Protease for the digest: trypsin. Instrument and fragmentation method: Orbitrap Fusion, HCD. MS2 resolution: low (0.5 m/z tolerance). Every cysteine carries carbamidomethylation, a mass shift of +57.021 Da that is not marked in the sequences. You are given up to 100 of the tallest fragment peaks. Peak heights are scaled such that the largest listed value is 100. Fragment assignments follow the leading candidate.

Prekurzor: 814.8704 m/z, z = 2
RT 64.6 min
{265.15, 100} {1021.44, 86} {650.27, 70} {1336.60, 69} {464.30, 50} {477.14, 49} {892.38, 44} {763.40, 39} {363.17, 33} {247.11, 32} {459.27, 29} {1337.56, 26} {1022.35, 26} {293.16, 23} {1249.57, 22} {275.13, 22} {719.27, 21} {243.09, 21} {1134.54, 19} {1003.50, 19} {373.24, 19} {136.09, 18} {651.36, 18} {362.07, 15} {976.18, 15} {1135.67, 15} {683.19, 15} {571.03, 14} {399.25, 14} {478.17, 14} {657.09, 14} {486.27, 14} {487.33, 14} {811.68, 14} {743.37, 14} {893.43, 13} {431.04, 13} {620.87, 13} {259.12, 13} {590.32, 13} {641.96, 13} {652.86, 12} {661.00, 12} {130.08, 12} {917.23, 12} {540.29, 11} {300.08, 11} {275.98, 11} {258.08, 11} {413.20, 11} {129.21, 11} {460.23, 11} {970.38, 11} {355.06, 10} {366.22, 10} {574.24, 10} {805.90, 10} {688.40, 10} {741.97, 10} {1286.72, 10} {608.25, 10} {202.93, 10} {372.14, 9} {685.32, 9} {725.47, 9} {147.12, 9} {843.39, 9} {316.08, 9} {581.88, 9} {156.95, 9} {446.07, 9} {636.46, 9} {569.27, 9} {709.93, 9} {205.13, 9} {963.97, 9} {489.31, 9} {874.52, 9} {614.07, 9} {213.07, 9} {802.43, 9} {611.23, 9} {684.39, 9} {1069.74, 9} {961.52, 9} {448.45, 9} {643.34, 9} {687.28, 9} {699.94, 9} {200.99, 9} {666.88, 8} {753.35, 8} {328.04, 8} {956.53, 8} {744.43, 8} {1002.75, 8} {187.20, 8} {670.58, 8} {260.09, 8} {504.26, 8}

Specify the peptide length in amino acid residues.
The peptide is 13 residues long.

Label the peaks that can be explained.
147.12 (y(1)), 363.17 (y(3)), 464.30 (y(4)), 650.27 (y(5)), 763.40 (y(6)), 892.38 (y(7)), 1021.44 (y(8)), 1134.54 (y(9)), 1249.57 (y(10)), 1336.60 (y(11)), 293.16 (b(2)), 608.25 (b(5)), 130.08 (y(1)-NH3), 258.08 (y(2)-H2O), 259.12 (y(2)-NH3), 275.13 (b(2)-H2O), 362.07 (b(3)-H2O), 477.14 (b(4)-H2O), 590.32 (b(5)-H2O), 719.27 (b(6)-H2O), 265.15 (a(2)), 805.90 (p-H2O++), 136.09 (imm. Y), 478.17 (b(4)-H2O isotope), 651.36 (y(5) isotope), 893.43 (y(7) isotope), 1022.35 (y(8) isotope), 1135.67 (y(9) isotope), 1337.56 (y(11) isotope)

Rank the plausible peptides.
EYSDLEEIWTSEK 0.99

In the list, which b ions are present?
b2 and b5.

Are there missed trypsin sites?
Zero missed sites.

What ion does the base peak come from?
m/z: 265.15 | Ion: a(2) | Description: the first 2 residues (EY), charge 1+, minus CO

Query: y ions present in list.
y1, y3, y4, y5, y6, y7, y8, y9, y10 and y11.